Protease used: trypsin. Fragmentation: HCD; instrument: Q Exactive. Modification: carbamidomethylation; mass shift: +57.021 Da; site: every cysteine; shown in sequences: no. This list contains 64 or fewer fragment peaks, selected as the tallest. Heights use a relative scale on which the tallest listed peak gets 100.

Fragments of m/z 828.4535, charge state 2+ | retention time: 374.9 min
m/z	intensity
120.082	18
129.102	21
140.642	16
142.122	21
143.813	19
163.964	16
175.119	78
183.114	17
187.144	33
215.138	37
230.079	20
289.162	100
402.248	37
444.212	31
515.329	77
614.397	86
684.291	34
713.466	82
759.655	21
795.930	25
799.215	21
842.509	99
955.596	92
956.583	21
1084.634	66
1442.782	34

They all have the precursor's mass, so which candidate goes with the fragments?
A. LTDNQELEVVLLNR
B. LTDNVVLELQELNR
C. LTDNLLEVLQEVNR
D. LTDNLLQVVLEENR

LTDNQELEVVLLNR, option A. b and y ions matched in the spectrum: 11 for A, 5 for B, 4 for C and 4 for D.

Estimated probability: 99%
Explained peaks: 175.119 is y1, 187.144 is a2, 215.138 is b2, 230.079 is int(DN), 289.162 is y2, 402.248 is y3, 444.212 is b4, 515.329 is y4, 614.397 is y5, 684.291 is b6-NH3, 713.466 is y6, 842.509 is y7, 955.596 is y8, 1084.634 is y9